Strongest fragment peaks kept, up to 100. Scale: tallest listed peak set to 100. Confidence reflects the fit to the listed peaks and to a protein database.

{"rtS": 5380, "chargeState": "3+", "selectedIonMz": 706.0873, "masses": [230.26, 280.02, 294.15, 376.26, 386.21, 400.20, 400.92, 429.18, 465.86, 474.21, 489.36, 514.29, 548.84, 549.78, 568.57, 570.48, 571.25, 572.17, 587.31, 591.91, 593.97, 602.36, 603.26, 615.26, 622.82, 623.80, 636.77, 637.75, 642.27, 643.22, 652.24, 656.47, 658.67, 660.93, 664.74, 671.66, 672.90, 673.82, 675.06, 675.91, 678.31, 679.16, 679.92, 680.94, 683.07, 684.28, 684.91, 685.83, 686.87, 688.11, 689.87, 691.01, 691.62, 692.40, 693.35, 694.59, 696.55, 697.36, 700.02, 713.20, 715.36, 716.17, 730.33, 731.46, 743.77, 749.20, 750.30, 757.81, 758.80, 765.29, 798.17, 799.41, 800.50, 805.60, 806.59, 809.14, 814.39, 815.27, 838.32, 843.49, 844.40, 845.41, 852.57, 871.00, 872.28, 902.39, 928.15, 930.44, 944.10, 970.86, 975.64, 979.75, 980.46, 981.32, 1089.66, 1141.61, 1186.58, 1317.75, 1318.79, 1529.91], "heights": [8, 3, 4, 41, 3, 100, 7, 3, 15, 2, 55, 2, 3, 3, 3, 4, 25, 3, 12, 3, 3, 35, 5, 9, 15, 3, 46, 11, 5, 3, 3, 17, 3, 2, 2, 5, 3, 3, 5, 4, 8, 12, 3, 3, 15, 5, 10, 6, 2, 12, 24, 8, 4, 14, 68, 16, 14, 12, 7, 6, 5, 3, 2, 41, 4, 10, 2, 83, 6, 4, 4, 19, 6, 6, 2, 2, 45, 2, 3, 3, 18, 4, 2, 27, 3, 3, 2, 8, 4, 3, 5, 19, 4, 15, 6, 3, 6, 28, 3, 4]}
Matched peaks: 376.26 = y1 +K(tmt), 489.36 = y2 +L, 602.36 = y3 +I, 731.46 = y4 +E, 844.40 = y5 +L, 975.64 = y6 +M, 1089.66 = y7 +N, 1186.58 = y8 +P, 593.97 = y8++, 1317.75 = y9 +M, 1529.91 = y11 +PD, 765.29 = y11++, 587.31 = b1 +(tmt)-K(tmt), 294.15 = b1++, 799.41 = b3 +PD, 400.20 = b3++, 930.44 = b4 +M, 465.86 = b4++, 514.29 = b5++ +P, 1141.61 = b6 +N, 571.25 = b6++, 636.77 = b7++ +M, 693.35 = b8++ +L, 757.81 = b9++ +E, 814.39 = b10++ +I, 871.00 = b11++ +L, 656.47 = a2, 749.20 = b9-H2O++ or b9-NH3++, 603.26 = y3 13C, 800.50 = b3 13C, 845.41 = y5 13C, 1318.79 = y9 13C
Rank 1: (tmt)-K(tmt)PDMPNMLEILK(tmt)
Posterior probability: 99%
PTMs: a TMT 6/10/11-plex tag on the N-terminus, a TMT 6/10/11-plex tag on K1 and a TMT 6/10/11-plex tag on K12
Calculated monoisotopic mass: 2115.2404 Da
Error: -0.2 ppm
Matched intensity: 65%
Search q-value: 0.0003
Organism: Mus musculus
Observed mass: 2115.240 Da
Stretches of unproven order: P2-D3

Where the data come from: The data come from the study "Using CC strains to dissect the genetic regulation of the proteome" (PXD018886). In terms of species, the sample is from Mus musculus. Liver lysed in urea/EPPS, reduced, alkylated, Lys-C/trypsin digested, TMT11plex labelled with pooled reference channel, basic pH reversed-phase fractionation (12 of 24 fractions), nanoLC on Accucore C18, Orbitrap Fusion Lumos SPS-MS3. Sample details: material: liver; strain: Collaborative Cross inbred strains (mixed); mixed: 10 Collaborative Cross mice of both sexes plus pooled reference channel. Proteins were cut into peptides with trypsin. Recorded with CID fragmentation (instrument: Orbitrap Fusion Lumos). Fragment m/z values are accurate only to about 0.5.